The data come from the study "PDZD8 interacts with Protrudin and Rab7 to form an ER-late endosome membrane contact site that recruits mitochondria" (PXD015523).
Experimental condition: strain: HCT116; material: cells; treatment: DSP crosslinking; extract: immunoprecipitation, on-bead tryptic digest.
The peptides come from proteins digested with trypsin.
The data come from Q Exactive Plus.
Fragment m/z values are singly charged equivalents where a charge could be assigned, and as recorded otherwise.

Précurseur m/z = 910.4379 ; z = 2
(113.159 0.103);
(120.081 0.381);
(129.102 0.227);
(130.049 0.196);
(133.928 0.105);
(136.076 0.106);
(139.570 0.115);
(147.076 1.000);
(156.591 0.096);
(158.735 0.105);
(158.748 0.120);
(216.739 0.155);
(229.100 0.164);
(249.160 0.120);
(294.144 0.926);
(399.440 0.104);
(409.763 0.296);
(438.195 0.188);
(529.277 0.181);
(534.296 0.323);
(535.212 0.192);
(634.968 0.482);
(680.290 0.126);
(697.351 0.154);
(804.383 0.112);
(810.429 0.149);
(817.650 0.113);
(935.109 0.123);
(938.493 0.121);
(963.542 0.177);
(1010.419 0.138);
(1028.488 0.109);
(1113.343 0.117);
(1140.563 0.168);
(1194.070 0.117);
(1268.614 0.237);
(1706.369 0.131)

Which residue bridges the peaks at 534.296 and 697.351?
The gap amounts to 163.055; the matching residue is tyrosine (Y) at residue mass 163.063.

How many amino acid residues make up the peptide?
Peptide length = 15 residues.

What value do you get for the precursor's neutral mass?
1818.861 Da. Working: subtract the proton mass 1.00728 from the m/z, then multiply by 2.

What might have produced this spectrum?
LYKEYLQMAQNGSFQ (99%)

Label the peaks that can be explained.
120.08	imm F
130.05	y1-NH3
136.08	imm Y
147.08	y1
249.16	a2
294.14	y2
438.20	y4
534.30	b4
535.21	y5-NH3
680.29	y6
697.35	b5
810.43	b6
938.49	b7
1010.42	y9
1140.56	b9
1268.61	b10

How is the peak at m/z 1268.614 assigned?
The peak at m/z 1268.614 is b10: the first 10 residues (LYKEYLQMAQ), charge 1+.

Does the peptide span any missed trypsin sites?
1, C-terminal to K3.

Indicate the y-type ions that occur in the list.
y1, y2, y4, y6 and y9.

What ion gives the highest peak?
The peak at m/z 147.076 is assigned to y1, which represents the last residue (Q), charge 1+.